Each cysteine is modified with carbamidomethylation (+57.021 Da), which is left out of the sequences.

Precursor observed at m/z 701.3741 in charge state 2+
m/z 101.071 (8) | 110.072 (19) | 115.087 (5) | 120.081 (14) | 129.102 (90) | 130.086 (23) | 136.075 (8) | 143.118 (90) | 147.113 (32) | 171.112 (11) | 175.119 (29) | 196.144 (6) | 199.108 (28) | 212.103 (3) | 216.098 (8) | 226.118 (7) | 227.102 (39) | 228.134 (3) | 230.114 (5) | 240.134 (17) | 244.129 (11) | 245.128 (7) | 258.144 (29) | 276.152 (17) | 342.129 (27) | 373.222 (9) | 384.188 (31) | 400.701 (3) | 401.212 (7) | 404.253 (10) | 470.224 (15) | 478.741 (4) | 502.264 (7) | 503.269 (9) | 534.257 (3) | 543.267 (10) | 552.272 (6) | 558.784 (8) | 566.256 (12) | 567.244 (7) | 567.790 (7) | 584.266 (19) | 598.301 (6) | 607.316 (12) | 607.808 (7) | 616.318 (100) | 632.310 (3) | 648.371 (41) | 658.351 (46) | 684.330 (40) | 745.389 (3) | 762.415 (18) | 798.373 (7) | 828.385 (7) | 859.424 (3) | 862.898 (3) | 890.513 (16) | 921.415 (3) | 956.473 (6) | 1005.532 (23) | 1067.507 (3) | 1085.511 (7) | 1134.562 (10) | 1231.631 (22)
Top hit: GIPEDKNPFKEK
Confidence in the match: 99%
Modified residues: none
Molecular formula: C63H100N16O20
Calculated mass: 1400.7300 Da
Error: +2.6 ppm
Share of listed intensity explained: 69%
Backbone bonds with an ion: 9 of 11
Peak identities: 147.113 (y1 +K); 276.152 (y2 +E); 404.253 (y3 +K); 648.371 (y5 +PF); 762.415 (y6 +N); 890.513 (y7 +K); 1005.532 (y8 +D); 503.269 (y8^2+); 1134.562 (y9 +E); 567.790 (y9^2+); 1231.631 (y10 +P); 616.318 (y10^2+); 171.112 (b2 +GI); 129.102 (y1-H2O); 130.086 (y1-NH3); 258.144 (y2-H2O); 745.389 (y6-NH3); 558.784 (y9-H2O^2+); 607.316 (y10-H2O^2+); 607.808 (y10-NH3^2+); 143.118 (a2); 199.108 (PE-CO internal); 212.103 (NP internal); 227.102 (PE internal); 244.129 (DK internal); 245.128 (PF internal); 342.129 (PED internal); 373.222 (PFK internal); 470.224 (PEDK internal); 502.264 (PFKE internal); 584.266 (PEDKN internal); 120.081 (Imm-F)

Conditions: Sample: Homo sapiens. Enzyme used for proteolysis: trypsin. Method used for fragmentation: HCD.